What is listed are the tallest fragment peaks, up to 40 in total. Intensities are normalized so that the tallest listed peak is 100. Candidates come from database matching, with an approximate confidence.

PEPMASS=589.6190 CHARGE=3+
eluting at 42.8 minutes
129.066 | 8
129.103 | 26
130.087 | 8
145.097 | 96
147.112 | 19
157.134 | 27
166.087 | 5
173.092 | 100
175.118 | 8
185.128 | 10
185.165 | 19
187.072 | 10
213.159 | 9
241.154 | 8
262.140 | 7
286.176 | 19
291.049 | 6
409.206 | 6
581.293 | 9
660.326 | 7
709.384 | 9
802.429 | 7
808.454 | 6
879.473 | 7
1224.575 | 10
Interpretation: TALAGEDDDAVKTAFDK
Est. probability: 80%
Could also be: TALAGDDDEAVKTAFDK, 20%
Different peptides fit this precursor.
Labelled peaks, assuming the first: y1 = 147.112 | y2 = 262.140 | y3 = 409.206 | y5 = 581.293 | y6 = 709.384 | y7 = 808.454 | y11 = 1224.575 | b2 = 173.092 | b3 = 286.176 | y1-18 = 129.103 | y1-17 = 130.087 | a2 = 145.097 | internal AG = 129.066 | internal AL-28 = 157.134 | internal AL = 185.128 | internal GE = 187.072

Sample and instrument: The sample derives from Microbacterium sp. Experimental condition: strain: HG3. The proteins were cleaved with trypsin. The instrument used was Q Exactive HF.